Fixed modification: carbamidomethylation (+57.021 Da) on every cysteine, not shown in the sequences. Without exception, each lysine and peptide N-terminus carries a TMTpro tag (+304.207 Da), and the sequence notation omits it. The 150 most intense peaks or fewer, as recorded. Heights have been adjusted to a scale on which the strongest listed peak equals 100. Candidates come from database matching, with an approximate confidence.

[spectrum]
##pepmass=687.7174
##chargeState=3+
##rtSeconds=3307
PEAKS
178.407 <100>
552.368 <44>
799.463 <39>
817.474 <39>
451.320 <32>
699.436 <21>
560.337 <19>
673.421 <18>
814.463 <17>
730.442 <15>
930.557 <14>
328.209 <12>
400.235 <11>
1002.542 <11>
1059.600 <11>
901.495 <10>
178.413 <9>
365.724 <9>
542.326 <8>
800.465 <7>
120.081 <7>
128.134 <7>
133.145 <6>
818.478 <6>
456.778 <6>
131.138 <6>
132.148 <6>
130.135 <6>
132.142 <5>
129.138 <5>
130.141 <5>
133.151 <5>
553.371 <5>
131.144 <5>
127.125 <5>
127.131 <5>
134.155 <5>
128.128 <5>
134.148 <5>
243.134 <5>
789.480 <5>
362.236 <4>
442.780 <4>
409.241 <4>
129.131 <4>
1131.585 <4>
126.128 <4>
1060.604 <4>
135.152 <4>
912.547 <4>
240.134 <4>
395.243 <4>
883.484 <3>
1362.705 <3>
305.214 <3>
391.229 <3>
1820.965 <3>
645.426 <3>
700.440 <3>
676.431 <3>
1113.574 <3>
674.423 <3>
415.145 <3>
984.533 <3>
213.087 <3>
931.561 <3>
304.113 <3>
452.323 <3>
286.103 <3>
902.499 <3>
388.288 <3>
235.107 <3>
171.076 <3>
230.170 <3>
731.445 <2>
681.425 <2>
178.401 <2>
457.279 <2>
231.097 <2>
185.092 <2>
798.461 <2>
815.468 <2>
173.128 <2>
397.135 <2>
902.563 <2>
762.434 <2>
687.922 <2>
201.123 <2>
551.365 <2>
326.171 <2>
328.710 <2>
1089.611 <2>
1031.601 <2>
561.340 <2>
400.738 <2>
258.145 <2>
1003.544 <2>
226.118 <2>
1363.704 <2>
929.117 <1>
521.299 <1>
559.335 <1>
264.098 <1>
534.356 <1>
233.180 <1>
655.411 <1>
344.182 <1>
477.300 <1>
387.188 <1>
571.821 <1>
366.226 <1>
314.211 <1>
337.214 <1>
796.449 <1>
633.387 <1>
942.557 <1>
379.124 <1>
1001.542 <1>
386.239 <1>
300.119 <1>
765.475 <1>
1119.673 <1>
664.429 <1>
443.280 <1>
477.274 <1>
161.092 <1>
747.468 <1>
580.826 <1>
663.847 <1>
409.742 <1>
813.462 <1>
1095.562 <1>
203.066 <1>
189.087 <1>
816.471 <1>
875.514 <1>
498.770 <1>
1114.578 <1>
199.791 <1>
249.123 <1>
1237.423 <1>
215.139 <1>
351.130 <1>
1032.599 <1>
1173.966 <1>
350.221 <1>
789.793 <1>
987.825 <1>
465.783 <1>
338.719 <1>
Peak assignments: 451.320 = y1 | 552.368 = y2 | 699.436 = y3 | 350.221 = y3^2+ | 814.463 = y4 | 901.495 = y5 | 1002.542 = y6 | 1131.585 = y7 | 362.236 = b1 | 560.337 = b3 | 673.421 = b4 | 730.442 = b5 | 817.474 = b6 | 930.557 = b7 | 1059.600 = b8 | 1362.705 = b11 | 534.356 = y2-H2O | 681.425 = y3-H2O | 796.449 = y4-H2O | 883.484 = y5-H2O | 984.533 = y6-H2O | 1113.574 = y7-H2O | 542.326 = b3-H2O | 655.411 = b4-H2O | 799.463 = b6-H2O | 912.547 = b7-H2O | 645.426 = a4 | 789.480 = a6 | 902.563 = a7 | 1031.601 = a8 | 161.092 = TS-CO internal | 171.076 = TS-H2O internal | 173.128 = SI-CO internal | 189.087 = TS internal | 201.123 = SI internal | 203.066 = SD internal | 213.087 = ET-H2O internal | 215.139 = TL internal | 231.097 = ET internal | 240.134 = LGS-H2O internal | 243.134 = IE internal | 249.123 = FT internal | 258.145 = LGS internal | 286.103 = TSD-H2O internal | 304.113 = TSD internal | 326.171 = IET-H2O internal | 344.182 = IET internal | 387.188 = GSIE internal | 120.081 = immonium F | 305.214 = intact tag | 126.128 = reporter | 127.125 = reporter | 127.131 = reporter | 128.128 = reporter | 128.134 = reporter | 129.131 = reporter | 129.138 = reporter | 130.135 = reporter | 130.141 = reporter | 131.138 = reporter | 131.144 = reporter | 132.142 = reporter | 132.148 = reporter | 133.145 = reporter | 133.151 = reporter | 134.148 = reporter | 134.155 = reporter | 135.152 = reporter | 452.323 = y1 13C | 553.371 = y2 13C | 561.340 = b3 13C | 674.423 = b4 13C | 700.440 = y3 13C | 731.445 = b5 13C | 800.465 = b6-H2O 13C | 815.468 = y4 13C | 816.471 = y4 13C2 | 818.478 = b6 13C | 902.499 = y5 13C | 931.561 = b7 13C | 1003.544 = y6 13C | 1032.599 = a8 13C | 1060.604 = b8 13C | 1114.578 = y7-H2O 13C | 1363.704 = b11 13C
Proposed sequence: GPTLGSIETSDFTK (confident)
Chemical formula: C79[13C]14H151N17[15N]4O30; Calculated monoisotopic mass: 2060.1287 Da; Precursor mass error: +0.8 ppm; Share of listed intensity explained: 68%; Bonds covered: 12 of 13; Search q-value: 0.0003; Order not shown by the fragments: P2-T3

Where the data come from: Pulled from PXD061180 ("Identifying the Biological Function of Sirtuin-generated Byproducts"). This sample is of Homo sapiens origin. Recorded for this sample: strain: HCT116; material: cell lysate; extract: soluble fraction after 48-58 °C heat gradient; multiplexed treatments: water control, O-acetyl-ADP-ribose, ADP-ribose, nicotinamide, NAD, AMP (1 mM each). Cleavage enzyme: trypsin. The instrument in this experiment was Orbitrap Fusion Lumos; ions were fragmented by HCD.